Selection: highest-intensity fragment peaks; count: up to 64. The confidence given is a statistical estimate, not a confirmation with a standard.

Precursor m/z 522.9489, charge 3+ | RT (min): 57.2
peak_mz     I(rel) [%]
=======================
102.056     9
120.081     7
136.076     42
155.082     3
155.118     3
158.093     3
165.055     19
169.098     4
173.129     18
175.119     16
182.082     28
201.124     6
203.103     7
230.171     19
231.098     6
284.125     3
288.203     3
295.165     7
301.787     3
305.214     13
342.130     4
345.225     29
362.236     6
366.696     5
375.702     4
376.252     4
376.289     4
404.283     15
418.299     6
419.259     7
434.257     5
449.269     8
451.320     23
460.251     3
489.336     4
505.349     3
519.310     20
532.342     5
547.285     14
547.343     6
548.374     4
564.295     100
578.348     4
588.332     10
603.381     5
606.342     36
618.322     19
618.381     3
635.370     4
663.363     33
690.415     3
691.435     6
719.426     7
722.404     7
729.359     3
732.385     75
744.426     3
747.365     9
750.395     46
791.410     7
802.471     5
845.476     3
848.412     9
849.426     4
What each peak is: 175.119 y1 +R; 288.203 y2 +L; 345.225 y3 +G; 460.251 y4 +D; 547.285 y5 +S; 618.322 y6 +A; 747.365 y7 +E; 848.412 y8 +T; 404.283 b1 +[TMTpro]-V; 519.310 b2 +D; 606.342 b3 +S; 719.426 b4 +I; 158.093 y1-NH3; 729.359 y7-H2O; 588.332 b3-H2O; 802.471 b5-H2O; 376.289 a1; 578.348 a3; 691.435 a4; 102.056 immonium E; 305.214 intact tag
Peptide candidates:
#1 [TMTpro]-VDSITEASDGLR [99%]
Formula: C59[13C]7H112N16[15N]2O25 | Theoretical neutral mass: 1565.8222 Da | Error: +1.7 ppm | Explained intensity: 30% | Backbone bonds with an ion: 11 of 11 | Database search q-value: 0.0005

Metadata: The biological source of the sample is Arabidopsis thaliana. Conditions of this sample: material: seedlings; medium: MS solid medium. Proteins were digested with trypsin. Fragmentation: HCD; instrument: Q Exactive HF.